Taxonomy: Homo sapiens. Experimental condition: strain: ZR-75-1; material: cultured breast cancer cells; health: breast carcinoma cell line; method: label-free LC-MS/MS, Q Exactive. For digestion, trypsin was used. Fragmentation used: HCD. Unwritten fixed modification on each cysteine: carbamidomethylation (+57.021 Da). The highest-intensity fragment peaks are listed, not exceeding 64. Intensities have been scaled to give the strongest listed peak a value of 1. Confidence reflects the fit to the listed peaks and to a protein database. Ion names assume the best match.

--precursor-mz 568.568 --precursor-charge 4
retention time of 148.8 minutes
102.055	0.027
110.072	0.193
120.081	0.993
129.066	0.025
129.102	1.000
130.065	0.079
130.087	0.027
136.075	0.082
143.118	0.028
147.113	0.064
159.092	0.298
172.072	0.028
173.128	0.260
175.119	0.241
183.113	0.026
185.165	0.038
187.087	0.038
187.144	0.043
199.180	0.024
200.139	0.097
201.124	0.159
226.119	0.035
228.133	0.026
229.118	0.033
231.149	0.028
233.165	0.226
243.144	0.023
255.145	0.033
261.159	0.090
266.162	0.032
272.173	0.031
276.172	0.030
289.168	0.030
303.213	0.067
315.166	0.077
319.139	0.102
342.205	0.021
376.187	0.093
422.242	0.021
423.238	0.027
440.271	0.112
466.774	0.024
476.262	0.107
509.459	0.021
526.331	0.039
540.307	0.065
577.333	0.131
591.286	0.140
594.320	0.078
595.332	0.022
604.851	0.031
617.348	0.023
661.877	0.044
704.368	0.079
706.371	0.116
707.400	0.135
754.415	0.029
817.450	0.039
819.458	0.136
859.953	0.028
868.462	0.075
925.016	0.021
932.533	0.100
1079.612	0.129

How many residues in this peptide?
It contains 17 residues.

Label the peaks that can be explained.
immonium E	102.06
immonium H	110.07
immonium F	120.08
immonium W	159.09
y(1)	175.12
int(LD-CO)	201.12
int(LD)	229.12
int(FL-CO)	233.17
int(NK)	243.14
int(FL)	261.16
int(HK)	266.16
b(2)	276.17
y(4) 2+	289.17
y(2)	303.21
int(FLD)	376.19
b(3)	423.24
y(3)	440.27
y(7) 2+	466.77
y(8) 2+	540.31
y(4)	577.33
y(5)	706.37
y(11) 2+	754.42
y(6)	819.46
y(13)-NH3 2+	859.95
y(13) 2+	868.46
y(14) 2+	925.02
y(7)	932.53
y(8)	1079.61

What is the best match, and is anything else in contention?
FKFLDLWNKFLLEHHKR
P(correct): 99%

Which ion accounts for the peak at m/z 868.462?
The peak at m/z 868.462 belongs to y(13) 2+, i.e. the last 13 residues (DLWNKFLLEHHKR), charge 2+.

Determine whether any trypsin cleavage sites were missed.
The chain stayed uncut after K2, K9 and K16, which makes 3.

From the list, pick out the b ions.
b2 and b3.